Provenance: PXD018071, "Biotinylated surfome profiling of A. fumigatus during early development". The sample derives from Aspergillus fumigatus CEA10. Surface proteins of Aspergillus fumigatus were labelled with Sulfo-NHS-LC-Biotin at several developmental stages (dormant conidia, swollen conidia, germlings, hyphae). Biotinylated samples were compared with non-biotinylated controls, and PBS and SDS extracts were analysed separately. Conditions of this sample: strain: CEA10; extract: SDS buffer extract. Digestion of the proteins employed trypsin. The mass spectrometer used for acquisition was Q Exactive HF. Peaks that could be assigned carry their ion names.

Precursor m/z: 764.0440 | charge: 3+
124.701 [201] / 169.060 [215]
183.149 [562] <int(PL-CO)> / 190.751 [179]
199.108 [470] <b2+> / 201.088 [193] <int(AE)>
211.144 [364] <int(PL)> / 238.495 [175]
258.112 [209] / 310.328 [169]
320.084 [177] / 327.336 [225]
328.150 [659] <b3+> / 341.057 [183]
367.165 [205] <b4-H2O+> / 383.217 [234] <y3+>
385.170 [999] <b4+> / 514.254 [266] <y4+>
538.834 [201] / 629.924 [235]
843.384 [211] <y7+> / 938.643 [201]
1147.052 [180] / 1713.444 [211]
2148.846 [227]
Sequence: [+27.9949]-VAEGAPLPLTQDQVEAEMAHR, 0.40
Neutral mass: 2289.110 Da